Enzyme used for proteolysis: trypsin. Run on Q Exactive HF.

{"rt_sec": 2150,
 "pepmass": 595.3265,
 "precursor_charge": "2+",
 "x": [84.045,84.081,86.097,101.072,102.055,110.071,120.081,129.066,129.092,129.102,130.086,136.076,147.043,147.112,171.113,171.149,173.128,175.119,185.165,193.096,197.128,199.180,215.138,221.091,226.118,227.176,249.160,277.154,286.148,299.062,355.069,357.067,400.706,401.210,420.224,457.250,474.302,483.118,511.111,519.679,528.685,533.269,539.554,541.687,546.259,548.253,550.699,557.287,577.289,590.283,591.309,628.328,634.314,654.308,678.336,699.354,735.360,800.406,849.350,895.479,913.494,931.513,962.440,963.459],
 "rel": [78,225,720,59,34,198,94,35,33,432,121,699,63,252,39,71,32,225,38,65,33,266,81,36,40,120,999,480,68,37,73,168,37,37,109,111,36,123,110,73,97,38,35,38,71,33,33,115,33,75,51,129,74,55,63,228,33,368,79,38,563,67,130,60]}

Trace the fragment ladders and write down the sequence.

Since the precursor at m/z 595.3265 has charge 2+, its neutral mass is 1188.638 Da.

Series: y; read from: C-terminus; start: water plus a proton (19.018):
y1 147.112: +128.094 = K
y3 420.224: +273.112 = tentatively C(+57.02) + L/I, or S + W, order unknown
y4 557.287: +137.063 = H
y5 628.328: +71.041 = A
y6 699.354: +71.026 = A
y7 800.406: +101.052 = T
y8 913.494: +113.088 = L/I
Interval from the last y ion to the full peptide (MH+): 276.15 = tentatively L/I + Y, order unknown

What the steps support is [276.15]LTAAH[273.112]K; they leave the rest open. Read L as L or I.

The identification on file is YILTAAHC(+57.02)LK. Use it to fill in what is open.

Gap 276.15 -> YI (276.147)
Gap 273.112 -> C(+57.02)L (273.115)
Calculated mass 1188.633 Da; observed 1188.638 Da.

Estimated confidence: very high
Peak assignments: 84.081 Imm-K-NH3 | 86.097 Imm-L/I | 110.071 Imm-H | 129.102 y1-H2O | 130.086 y1-NH3 | 136.076 Imm-Y | 147.112 y1 | 197.128 internal LT-H2O | 199.180 internal IL-CO | 215.138 internal LT | 227.176 internal IL | 249.160 a2 | 277.154 b2 | 400.706 y7++ | 401.210 y7++ isotope | 420.224 y3 | 457.250 y8++ | 557.287 y4 | 628.328 y5 | 699.354 y6 | 800.406 y7 | 895.479 y8-H2O | 913.494 y8